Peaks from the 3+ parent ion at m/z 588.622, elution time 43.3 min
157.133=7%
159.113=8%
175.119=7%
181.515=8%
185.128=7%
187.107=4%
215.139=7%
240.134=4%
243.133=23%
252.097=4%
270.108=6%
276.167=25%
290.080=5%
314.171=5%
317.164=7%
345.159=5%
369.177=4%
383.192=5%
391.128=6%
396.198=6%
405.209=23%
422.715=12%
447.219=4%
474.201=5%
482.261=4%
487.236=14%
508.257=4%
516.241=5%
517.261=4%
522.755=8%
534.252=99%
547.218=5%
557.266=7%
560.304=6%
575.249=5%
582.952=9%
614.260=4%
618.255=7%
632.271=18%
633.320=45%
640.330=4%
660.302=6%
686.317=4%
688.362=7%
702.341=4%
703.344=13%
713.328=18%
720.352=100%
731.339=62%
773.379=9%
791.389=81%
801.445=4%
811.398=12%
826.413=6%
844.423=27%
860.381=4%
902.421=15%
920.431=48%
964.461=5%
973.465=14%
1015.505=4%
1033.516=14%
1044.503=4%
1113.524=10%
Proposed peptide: LAC[Carbamidomethyl]ETGVLEASVEETR (almost certain)
PTMs: carbamidomethylation on C3 | Molecular formula: C72H122N20O29S | Share of listed intensity explained: 84% | Cleavages seen: 14 of 15 | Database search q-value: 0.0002 | From protein: Flagellar associated protein (CHLRE_05g245701v5, A0A2K3DS96) | Position in protein: 1173-1188 | Measured neutral mass: 1762.844 Da
What each peak is: [(175.119, "y1"), (276.167, "y2"), (405.209, "y3"), (534.252, "y4"), (633.320, "y5"), (317.164, "y5++"), (720.352, "y6"), (791.389, "y7"), (396.198, "y7++"), (920.431, "y8"), (1033.516, "y9"), (517.261, "y9++"), (185.128, "b2"), (345.159, "b3"), (474.201, "b4"), (575.249, "b5"), (632.271, "b6"), (731.339, "b7"), (844.423, "b8"), (973.465, "b9"), (1044.503, "b10"), (516.241, "y4-H2O"), (702.341, "y6-H2O"), (773.379, "y7-H2O"), (902.421, "y8-H2O"), (1015.505, "y9-H2O"), (508.257, "y9-H2O++"), (614.260, "b6-H2O"), (713.328, "b7-H2O"), (826.413, "b8-H2O"), (1113.524, "b11-H2O"), (157.133, "a2"), (703.344, "a7"), (159.113, "int SV-CO"), (187.107, "int SV"), (215.139, "int LE-CO"), (243.133, "int LE"), (290.080, "int C[Carbamidomethyl]E"), (314.171, "int LEA"), (391.128, "int C[Carbamidomethyl]ET")]
Probable second peptide in the scan: YKEAEETLLQIANDK (3+), giving y4 447.219, y5 560.304, y6 688.362, y7 801.445, b8 964.461

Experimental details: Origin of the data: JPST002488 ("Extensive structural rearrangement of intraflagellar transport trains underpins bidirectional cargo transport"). Organism of origin: Chlamydomonas reinhardtii. Sample conditions: strain: CC-4422 (dhc1b-3, mt+); genotype: dhc1b-3 temperature-sensitive dynein-2 heavy chain mutant; material: cilia; treatment: 34 °C for 10 hours, in situ DSSO cross-linking; medium: Tris-acetate-phosphate (TAP); extract: DSSO cross-linked peptides, size exclusion chromatography fraction; fraction: SEC C4. Cleaved with trypsin. Instrument of acquisition: Orbitrap Eclipse.